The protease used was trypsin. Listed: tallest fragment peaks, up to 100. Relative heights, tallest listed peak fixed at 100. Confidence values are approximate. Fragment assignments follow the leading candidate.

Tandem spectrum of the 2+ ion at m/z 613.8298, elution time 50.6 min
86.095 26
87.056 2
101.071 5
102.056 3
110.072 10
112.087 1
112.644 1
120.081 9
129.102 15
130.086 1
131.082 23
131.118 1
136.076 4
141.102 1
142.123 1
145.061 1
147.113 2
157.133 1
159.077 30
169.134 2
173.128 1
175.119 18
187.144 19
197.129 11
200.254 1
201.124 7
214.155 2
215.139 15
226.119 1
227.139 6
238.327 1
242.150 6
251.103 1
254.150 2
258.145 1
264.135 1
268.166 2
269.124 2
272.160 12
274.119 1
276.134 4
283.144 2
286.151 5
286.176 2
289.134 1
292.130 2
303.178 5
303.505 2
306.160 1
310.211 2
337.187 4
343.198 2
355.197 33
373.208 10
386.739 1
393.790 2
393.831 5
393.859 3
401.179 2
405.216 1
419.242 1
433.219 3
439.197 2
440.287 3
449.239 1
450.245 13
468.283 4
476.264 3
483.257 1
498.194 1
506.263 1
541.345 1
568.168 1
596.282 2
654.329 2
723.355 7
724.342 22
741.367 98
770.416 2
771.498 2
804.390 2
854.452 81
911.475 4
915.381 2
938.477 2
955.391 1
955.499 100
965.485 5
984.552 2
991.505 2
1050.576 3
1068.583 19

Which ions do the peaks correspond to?
mz,ion
86.095,imm. L/I
101.071,imm. Q
112.087,imm. R-NH3
120.081,imm. F
131.082,a_2
136.076,imm. Y
159.077,b_2
175.119,y_1
187.144,int. LT-CO
197.129,int. LT-H2O
214.155,int. IQ-CO
215.139,int. LT
242.150,int. IQ
254.150,b_3-H2O
264.135,int. QY-CO
268.166,int. ALT-H2O
272.160,b_3
276.134,int. FQ
286.151,y_2-NH3
286.176,int. ALT
292.130,int. QY
303.178,y_2
343.198,int. TIQ
355.197,b_4-H2O
373.208,b_4
405.216,int. IQY
433.219,y_3-NH3
439.197,int. QYF
450.245,y_3
468.283,b_5-H2O
506.263,int. TIQY
596.282,y_4-NH3
724.342,y_5-NH3
741.367,y_5
854.452,y_6
938.477,y_7-NH3
955.499,y_7
1050.576,y_8-H2O
1068.583,y_8

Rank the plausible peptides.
{"SALTIQYFQR": "99%"}

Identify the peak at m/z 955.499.
m/z 955.499 corresponds to y_7, i.e. the last 7 residues (TIQYFQR), charge 1+.

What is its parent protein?
Putative gtp-binding protein rit (G4VFF2), residues 29 to 38.

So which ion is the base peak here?
The ion observed at m/z 955.499 is y_7. It represents the last 7 residues (TIQYFQR), charge 1+.

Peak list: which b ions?
b2, b3 and b4.